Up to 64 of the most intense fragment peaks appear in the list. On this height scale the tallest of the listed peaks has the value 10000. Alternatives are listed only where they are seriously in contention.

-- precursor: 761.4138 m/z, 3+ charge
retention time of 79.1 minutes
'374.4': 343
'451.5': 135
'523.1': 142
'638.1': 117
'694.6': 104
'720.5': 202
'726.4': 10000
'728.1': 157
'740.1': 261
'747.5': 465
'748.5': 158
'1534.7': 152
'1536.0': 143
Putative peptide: (tmtpro)-LEQGQAIDDLM(ox)PAQK(tmtpro) at M+1 [30%]; or (tmtpro)-LEQGQ(deam)AIDDLM(ox)PAQK(tmtpro) [10%]; or (tmtpro)-LEQ(deam)GQAIDDLM(ox)PAQK(tmtpro) [10%]; or (tmtpro)-LEQGQAIDDLM(ox)PAQ(deam)K(tmtpro) [5%]
Peak annotations for the leading candidate: {"747.5": "y4", "374.4": "y4(2+)", "748.5": "y4 M+1", "1534.7": "b11", "451.5": "y1"}

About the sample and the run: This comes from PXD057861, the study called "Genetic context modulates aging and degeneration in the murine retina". organism=Mus musculus. The sample: material: retina; mixed conditions: nine mouse strains at 4, 12 and 18 months, both sexes, plus pooled carrier channel. The proteins underwent trypsin digestion. Spectra were acquired by CID fragmentation; the instrument was Orbitrap Eclipse. Expect fragment mass errors of up to 0.5 m/z.